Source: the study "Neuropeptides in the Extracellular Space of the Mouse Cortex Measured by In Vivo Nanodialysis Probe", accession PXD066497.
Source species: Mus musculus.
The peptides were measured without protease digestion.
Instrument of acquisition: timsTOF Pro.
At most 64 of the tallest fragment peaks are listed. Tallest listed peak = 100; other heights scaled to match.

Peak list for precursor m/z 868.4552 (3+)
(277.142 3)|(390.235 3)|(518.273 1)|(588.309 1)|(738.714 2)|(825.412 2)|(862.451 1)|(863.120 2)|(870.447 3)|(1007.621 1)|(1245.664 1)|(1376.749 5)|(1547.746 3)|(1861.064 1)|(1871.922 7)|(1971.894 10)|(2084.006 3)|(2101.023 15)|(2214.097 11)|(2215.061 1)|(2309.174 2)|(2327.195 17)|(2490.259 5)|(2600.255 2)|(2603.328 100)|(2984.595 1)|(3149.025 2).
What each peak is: 588.309 y5, 1376.749 y11, 1871.922 y15, 2101.023 y17 +QT, 2214.097 y18 +I, 2327.195 y19 +L, 2490.259 y20 +Y, 390.235 b3 +IYL, 2084.006 y17-NH3, 2309.174 y19-H2O, 862.451 precursor-H2O+++, 2603.328 precursor
Top candidate: IYLIQTHNEDVLEYKRRNGLE
Confidence in the match: 0.90
PTMs: none | Chemical formula: C115H183N33O36 | From protein: NADH dehydrogenase [ubiquinone] 1 subunit C1, mitochondrial (Ndufc1, Q9CQY9) | Species: Mus musculus | Precursor neutral mass: 2602.344 Da